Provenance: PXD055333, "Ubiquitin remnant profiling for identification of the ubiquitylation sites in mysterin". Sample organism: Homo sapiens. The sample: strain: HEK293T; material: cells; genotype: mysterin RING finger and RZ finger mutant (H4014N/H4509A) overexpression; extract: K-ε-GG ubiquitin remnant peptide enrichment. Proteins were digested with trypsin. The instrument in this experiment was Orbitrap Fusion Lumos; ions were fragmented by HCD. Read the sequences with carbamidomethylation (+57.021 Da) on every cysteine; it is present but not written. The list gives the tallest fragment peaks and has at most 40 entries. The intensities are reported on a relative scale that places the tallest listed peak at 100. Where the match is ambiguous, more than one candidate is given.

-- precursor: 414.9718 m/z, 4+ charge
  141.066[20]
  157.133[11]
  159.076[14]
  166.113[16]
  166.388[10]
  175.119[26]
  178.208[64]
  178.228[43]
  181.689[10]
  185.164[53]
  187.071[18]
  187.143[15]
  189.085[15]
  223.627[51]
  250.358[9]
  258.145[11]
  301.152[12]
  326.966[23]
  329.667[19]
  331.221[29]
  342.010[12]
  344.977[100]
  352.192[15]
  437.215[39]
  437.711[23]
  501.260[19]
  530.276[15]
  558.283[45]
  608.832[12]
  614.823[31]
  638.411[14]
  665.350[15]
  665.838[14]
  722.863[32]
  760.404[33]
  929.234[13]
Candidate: VIDTIK(gg)TNPDDRR, 0.99
Precursor mass error: -0.6 ppm
Matched intensity: 40%
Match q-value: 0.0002
Organism: Homo sapiens
Precursor neutral mass: 1655.858 Da
Order not shown by the fragments: V1-I2, T7-N8, P9-D10
Assignments: y1 = 175.119 | y2 = 331.221 | y2(2+) = 166.113 | y3(2+) = 223.627 | y5(2+) = 329.667 | y7(2+) = 437.215 | y8(2+) = 558.283 | y9(2+) = 614.823 | y10(2+) = 665.350 | y11(2+) = 722.863 | a2 = 185.164